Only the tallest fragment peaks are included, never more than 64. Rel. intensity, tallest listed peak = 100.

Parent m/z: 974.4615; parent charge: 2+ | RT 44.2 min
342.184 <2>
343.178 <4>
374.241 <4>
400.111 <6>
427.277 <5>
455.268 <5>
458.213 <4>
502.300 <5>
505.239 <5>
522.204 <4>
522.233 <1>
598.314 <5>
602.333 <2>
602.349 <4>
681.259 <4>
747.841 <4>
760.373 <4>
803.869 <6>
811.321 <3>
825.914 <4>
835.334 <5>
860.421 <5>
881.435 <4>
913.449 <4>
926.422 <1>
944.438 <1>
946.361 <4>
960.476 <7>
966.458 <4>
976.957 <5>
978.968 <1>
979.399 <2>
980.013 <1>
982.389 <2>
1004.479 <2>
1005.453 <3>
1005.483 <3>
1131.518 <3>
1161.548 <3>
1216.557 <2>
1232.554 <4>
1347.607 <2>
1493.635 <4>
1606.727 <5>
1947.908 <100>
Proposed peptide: PMLIFDTGEPDGAVSADGR [probable]
Formula: C83H130N22O30S
Monoisotopic mass: 1946.9044 Da
Precursor error: +2.1 ppm
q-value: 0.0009
Protein: Cobyric acid synthase (cobQ, A0A0H3C8A6)
Order taken from the database: P1-M2, D6-E9, P10-D11, G12-V14, S15-R19
Explained peaks:
342.184 <2> "b3"
343.178 <4> "none"
374.241 <4> "none"
400.111 <6> "none"
427.277 <5> "none"
455.268 <5> "b4"
458.213 <4> "none"
502.300 <5> "none"
505.239 <5> "y5"
522.204 <4> "none"
522.233 <1> "none"
598.314 <5> "none"
602.333 <2> "b5"
602.349 <4> "none"
681.259 <4> "none"
747.841 <4> "none"
760.373 <4> "none"
803.869 <6> "y16^2+"
811.321 <3> "none"
825.914 <4> "none"
835.334 <5> "none"
860.421 <5> "y17^2+"
881.435 <4> "none"
913.449 <4> "none"
926.422 <1> "y10-H2O"
944.438 <1> "y10"
946.361 <4> "none"
960.476 <7> "none"
966.458 <4> "none"
976.957 <5> "none"
978.968 <1> "none"
979.399 <2> "none"
980.013 <1> "none"
982.389 <2> "none"
1004.479 <2> "b9"
1005.453 <3> "none"
1005.483 <3> "none"
1131.518 <3> "none"
1161.548 <3> "none"
1216.557 <2> "b11"
1232.554 <4> "none"
1347.607 <2> "none"
1493.635 <4> "y15"
1606.727 <5> "y16"
1947.908 <100> "precursor"

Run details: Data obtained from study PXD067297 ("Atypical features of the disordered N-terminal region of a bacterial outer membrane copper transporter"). The sample originates from Caulobacter vibrioides NA1000. Conditions of this sample: strain: NA1000; medium: PYE. Proteolysis was carried out with trypsin. Data were collected on timsTOF Pro.